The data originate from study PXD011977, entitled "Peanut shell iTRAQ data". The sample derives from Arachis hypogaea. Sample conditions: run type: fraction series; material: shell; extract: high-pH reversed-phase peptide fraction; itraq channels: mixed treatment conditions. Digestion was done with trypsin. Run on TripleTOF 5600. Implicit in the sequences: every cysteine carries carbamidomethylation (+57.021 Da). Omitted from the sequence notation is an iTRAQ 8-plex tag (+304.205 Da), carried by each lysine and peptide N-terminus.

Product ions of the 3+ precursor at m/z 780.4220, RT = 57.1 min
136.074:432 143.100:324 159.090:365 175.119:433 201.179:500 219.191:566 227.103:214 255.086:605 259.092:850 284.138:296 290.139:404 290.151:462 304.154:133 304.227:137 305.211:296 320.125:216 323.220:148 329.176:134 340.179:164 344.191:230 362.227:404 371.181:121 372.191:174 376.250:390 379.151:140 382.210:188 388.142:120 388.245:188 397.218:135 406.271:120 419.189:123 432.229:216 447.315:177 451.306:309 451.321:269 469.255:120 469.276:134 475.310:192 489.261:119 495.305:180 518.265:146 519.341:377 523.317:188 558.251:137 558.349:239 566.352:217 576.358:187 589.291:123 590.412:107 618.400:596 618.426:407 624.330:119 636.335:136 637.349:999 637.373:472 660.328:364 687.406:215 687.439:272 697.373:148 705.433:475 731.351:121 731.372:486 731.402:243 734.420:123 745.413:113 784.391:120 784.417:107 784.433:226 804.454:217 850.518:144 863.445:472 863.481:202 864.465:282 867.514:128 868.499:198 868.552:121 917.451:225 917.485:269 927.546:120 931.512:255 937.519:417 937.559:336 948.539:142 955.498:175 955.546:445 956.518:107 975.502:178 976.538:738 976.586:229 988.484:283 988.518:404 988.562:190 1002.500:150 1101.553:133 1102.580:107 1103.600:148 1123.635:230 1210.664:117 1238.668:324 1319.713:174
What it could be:
* TLVSYSPWIASVAAAIDDR | 99%
Elemental formula: C99[13C]7H167N26[15N]O32 | Intensity explained: 26% | Neutral mass: 2338.244 Da | Order not fixed by the main ion series: T1-L2, V3-S4, P7-W8, S11-V12, I16-D17
Interpreted peaks:
ion	m/z
imm(Y)	136.074
imm(W)	159.090
y(1)	175.119
y(2)	290.151
tag ion	305.211
y(3)-NH3	388.142
y(4)	518.265
b(2)	519.341
y(5)	589.291
a(3)	590.412
y(6)	660.328
b(4)-H2O	687.439
b(4)	705.433
y(7)	731.372
b(5)	868.499
y(9)	917.485
a(6)	927.546
b(6)-H2O	937.519
b(6)	955.546
y(10)	988.518
b(8)	1238.668